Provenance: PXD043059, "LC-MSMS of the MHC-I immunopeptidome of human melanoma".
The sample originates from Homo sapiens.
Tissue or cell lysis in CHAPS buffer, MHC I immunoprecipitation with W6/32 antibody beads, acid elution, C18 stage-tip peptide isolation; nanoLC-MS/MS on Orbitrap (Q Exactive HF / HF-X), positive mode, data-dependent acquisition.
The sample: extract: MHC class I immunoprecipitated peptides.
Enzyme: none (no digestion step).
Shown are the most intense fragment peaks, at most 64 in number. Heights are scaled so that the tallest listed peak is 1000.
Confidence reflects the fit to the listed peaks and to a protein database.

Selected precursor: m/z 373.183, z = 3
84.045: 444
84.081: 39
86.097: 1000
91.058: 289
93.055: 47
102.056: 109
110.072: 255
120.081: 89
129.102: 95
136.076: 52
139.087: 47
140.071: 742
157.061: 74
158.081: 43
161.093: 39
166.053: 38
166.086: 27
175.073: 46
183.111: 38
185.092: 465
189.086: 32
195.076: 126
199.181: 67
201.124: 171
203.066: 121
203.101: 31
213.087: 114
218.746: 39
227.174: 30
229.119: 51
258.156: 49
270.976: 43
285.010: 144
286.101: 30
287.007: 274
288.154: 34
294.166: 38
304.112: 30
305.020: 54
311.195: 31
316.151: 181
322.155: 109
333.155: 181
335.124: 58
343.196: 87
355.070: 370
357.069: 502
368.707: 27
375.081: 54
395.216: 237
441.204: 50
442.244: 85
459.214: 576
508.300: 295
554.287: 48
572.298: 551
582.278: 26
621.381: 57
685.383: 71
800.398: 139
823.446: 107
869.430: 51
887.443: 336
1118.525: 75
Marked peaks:
84.045 → immonium E-18
86.097 → immonium L/I
102.056 → a1
110.072 → immonium H
166.053 → y1
203.101 → a2
213.087 → b2-18
258.156 → y2-64
286.101 → int(TSD-18)
304.112 → int(TSD)
311.195 → y5-64(2+)
316.151 → int(SDI)
322.155 → y2
343.196 → y5(2+)
395.216 → y3-64
441.204 → y3-18
459.214 → y3
508.300 → y4-64
554.287 → y4-18
572.298 → y4
621.381 → y5-64
685.383 → y5
800.398 → y6
823.446 → y7-64
869.430 → y7-18
887.443 → y7
Interpretation: ETSDILHRM[+15.9949] - 99%
Calculated mass: 1116.5234 Da; Backbone bonds with an ion: 7 of 8; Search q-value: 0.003; Protein match: Serine/threonine-protein kinase TBK1 (TBK1, Q9UHD2); Residues: 301-309; Precursor neutral mass: 1116.527 Da; Order taken from the database: E1-T2